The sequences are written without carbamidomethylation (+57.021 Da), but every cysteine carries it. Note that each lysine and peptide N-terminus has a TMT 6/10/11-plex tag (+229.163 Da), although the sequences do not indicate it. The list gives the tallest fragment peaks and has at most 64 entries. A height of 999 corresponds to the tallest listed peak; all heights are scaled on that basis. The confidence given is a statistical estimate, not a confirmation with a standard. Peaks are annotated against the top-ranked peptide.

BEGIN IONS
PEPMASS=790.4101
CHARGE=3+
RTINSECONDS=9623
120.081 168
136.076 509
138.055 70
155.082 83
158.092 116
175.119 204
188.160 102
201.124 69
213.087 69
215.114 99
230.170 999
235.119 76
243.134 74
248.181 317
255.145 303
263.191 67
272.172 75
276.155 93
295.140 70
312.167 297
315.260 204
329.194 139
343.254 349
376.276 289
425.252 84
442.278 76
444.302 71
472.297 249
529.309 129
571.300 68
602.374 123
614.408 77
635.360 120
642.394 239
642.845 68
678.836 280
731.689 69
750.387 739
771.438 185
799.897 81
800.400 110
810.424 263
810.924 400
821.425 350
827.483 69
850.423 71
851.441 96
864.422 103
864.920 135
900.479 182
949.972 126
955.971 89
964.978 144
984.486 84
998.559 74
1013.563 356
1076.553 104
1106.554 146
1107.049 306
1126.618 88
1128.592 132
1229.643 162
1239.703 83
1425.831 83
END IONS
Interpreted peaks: y1 at 175.119, y2 at 272.172, y3 at 329.194, y4 at 442.278, y5 at 529.309, y6 at 642.394, y7 at 771.438, y8 at 900.479, y9 at 1013.563, y10 at 1128.592, y11 at 1229.643, y14++ at 810.424, b1 at 343.254, b2 at 472.297, b3 at 635.360, b4 at 750.387, b5 at 821.425, b6 at 984.486, b9++ at 678.836, b11++ at 799.897, b12++ at 864.422, y1-NH3 at 158.092, y2-NH3 at 255.145, y3-NH3 at 312.167, y4-NH3 at 425.252, b14-NH3++ at 955.971, a1 at 315.260, a2 at 444.302, GP internal at 155.082, LS internal at 201.124, LE internal at 243.134, Imm-Y at 136.076, tag ion at 230.170, b11++ iso1 at 800.400, y14++ iso1 at 810.924, b12++ iso1 at 864.920
Assignment: LEYDAYRTDLEELSLGPR
Chance of being right: 99%
Elemental formula: C102[13C]4H166N25[15N]O35; Monoisotopic mass: 2368.2113 Da; Mass error: -1.2 ppm; Intensity explained: 71%; Protein: Arfaptin-2 (ARFIP2, P53365); Protein positions: 233-250; Observed mass: 2368.208 Da

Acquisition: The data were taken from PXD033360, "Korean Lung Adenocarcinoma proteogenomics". Taxon: Homo sapiens. The sample: material: lung tissue; clinical group: never-smoker lung adenocarcinoma without EGFR or ALK alteration; extract: tryptic peptides, high-pH reversed-phase fraction, global proteome; fraction: 4. Protease: trypsin. Which instrument and fragmentation? Q Exactive and HCD.